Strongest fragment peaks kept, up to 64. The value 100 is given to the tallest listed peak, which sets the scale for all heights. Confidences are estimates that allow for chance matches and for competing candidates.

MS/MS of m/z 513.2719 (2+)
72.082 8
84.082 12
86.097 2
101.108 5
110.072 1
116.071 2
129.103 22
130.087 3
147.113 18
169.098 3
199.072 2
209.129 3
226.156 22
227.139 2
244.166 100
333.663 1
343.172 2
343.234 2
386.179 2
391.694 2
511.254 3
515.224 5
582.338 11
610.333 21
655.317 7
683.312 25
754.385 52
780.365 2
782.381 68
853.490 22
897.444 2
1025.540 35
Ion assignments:
147.113 → y1 +K
244.166 → y2 +P
343.234 → y3 +V
853.490 → y8
386.179 → b4
515.224 → b5 +E
683.312 → b7 +PA
782.381 → b8 +V
391.694 → b8^2
129.103 → y1-18
130.087 → y1-17
226.156 → y2-18
227.139 → y2-17
655.317 → a7
754.385 → a8
1025.540 → precursor
169.098 → int PA
343.172 → int GRE
72.082 → Imm-V
84.082 → Imm-K-17
101.108 → Imm-K
Top hit: GDGREPAVPK
Reliability: 99%
Next best: none
Mods: none; Molecular formula: C43H72N14O15; Calculated monoisotopic mass: 1024.5302 Da; Error: -0.9 ppm; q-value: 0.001; Protein: PRO11 (pro11, A0A8S8ZGG8); Location: 322-331; Residues the ladder does not order: G1-D2, G3-R4, P6-A7

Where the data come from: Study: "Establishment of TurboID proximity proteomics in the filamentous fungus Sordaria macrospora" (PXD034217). The material is from Sordaria macrospora. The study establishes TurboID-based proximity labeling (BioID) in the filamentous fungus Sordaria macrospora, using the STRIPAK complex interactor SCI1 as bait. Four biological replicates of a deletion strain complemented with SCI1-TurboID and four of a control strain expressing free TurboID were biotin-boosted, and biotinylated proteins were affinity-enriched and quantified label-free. Sample conditions: material: mycelium; medium: Sordaria Westergaard's medium with 50 nM biotin and 40 mg/L arginine; time: 4 days growth; treatment: biotin boost 10 µM, 30 min; extract: biotin affinity purification (Strep-Tactin). Proteins were cut into peptides with trypsin. Which instrument? Q Exactive HF. Fragment peaks have been charge-reduced to 1+ wherever their charge could be determined.